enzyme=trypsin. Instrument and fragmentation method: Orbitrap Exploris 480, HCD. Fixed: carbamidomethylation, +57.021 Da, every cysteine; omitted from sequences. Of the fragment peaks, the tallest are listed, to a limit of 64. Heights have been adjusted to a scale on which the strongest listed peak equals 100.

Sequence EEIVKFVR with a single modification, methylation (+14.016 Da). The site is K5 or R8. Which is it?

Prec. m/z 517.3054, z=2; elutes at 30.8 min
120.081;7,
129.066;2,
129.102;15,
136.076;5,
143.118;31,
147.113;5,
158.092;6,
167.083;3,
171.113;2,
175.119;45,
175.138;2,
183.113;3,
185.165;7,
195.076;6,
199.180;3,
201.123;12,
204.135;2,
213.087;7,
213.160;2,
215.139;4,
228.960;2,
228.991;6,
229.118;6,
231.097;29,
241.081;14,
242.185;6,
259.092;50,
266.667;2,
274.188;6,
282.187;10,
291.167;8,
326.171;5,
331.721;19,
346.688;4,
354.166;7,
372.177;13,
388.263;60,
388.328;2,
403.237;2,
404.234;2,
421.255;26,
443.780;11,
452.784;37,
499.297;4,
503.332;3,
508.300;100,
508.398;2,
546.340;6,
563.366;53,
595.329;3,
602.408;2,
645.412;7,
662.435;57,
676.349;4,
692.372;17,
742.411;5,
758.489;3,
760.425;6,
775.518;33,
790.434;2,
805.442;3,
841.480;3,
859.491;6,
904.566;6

y1 at 175.119, y3 at 421.255 and b6 at 760.425 can be explained by K5 but not by R8. Answer: K5 (EEIVK(+14.02)FVR).

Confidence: 0.90
What each peak is:
120.081,F immonium
158.092,y1-NH3
175.119,y1
185.165,internal IV-CO
213.160,internal IV
231.097,a2
241.081,b2-H2O
242.185,internal VK(+14.02)
259.092,b2
274.188,y2
282.187,y4++
331.721,y5++
354.166,b3-H2O
372.177,b3
388.263,y6++
421.255,y3
443.780,y7-H2O++
452.784,y7++
508.300,prec-H2O++
546.340,y4-NH3
563.366,y4
645.412,y5-NH3
662.435,y5
742.411,b6-H2O
758.489,y6-NH3
760.425,b6
775.518,y6
841.480,b7-H2O
859.491,b7
904.566,y7